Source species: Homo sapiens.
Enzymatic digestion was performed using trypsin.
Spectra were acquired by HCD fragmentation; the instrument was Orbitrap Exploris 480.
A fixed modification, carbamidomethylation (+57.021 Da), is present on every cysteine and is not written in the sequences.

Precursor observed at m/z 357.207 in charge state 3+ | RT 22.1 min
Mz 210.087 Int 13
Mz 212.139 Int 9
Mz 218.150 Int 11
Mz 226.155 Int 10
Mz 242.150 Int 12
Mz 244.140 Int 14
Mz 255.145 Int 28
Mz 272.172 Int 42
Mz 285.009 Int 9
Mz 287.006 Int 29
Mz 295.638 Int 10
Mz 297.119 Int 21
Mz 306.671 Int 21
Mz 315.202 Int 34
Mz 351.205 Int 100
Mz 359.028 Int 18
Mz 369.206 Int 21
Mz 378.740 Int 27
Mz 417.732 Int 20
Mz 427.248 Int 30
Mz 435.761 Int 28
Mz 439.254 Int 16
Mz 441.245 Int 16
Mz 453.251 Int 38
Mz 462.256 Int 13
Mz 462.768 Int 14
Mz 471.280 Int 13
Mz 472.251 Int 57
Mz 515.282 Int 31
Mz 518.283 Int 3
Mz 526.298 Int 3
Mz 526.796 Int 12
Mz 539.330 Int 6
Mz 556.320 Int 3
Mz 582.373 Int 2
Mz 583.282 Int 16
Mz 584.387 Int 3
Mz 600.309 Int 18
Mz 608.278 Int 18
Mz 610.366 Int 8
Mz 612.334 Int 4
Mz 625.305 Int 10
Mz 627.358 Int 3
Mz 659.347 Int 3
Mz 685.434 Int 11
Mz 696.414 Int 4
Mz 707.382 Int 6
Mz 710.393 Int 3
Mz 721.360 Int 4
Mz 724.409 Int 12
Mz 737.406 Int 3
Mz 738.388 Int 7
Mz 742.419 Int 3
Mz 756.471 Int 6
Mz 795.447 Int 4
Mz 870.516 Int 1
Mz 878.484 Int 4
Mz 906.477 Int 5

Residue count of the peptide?
It has 10 residues.

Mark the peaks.
218.150 -> y2, 297.119 -> b3-17, 315.202 -> y3, 351.205 -> parent-18^3, 369.206 -> b7-18^2, 378.740 -> y7^2, 417.732 -> b8-18^2, 427.248 -> y8-17^2, 435.761 -> y8^2, 453.251 -> b9-18^2, 462.256 -> b9^2, 462.768 -> y9-17^2, 471.280 -> y9^2, 584.387 -> y5, 625.305 -> b6-17, 685.434 -> y6, 737.406 -> b7-18, 738.388 -> b7-17, 756.471 -> y7, 870.516 -> y8, 906.477 -> b9-17

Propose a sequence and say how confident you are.
1. QANATRIPAK (confidence 0.99)

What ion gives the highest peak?
You are looking at parent-18^3 at m/z 351.205, which corresponds to the whole peptide after loss of water.

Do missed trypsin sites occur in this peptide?
The peptide has 1, after R6.

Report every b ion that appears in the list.
b9.